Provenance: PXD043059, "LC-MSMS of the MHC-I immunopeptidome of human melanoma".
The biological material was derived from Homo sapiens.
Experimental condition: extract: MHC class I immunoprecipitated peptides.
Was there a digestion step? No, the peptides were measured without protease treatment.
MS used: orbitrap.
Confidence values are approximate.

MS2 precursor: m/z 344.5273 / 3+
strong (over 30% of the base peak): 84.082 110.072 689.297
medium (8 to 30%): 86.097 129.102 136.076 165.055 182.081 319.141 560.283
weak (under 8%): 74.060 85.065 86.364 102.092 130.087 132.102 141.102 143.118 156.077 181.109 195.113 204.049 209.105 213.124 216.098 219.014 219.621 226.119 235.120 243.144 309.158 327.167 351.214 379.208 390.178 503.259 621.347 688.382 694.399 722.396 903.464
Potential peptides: {"KTNKGLAHY": 0.98}
PTMs: none | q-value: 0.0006 | Protein: Transcription elongation factor A protein-like 4 (TCEAL4, Q96EI5) | Position in protein: 129-137 | Species: Homo sapiens | Precursor neutral mass: 1030.560 Da | Order not fixed by the main ion series: T2-N3
Fragment assignments:
74.060  imm. T
84.082  imm. K-NH3
86.097  imm. L/I
110.072  imm. H
136.076  imm. Y
182.081  y1
213.124  b2-NH3
319.141  y2
327.167  b3-NH3
379.208  int(GLAH)
390.178  y3
503.259  y4
560.283  y5
688.382  y6
903.464  y8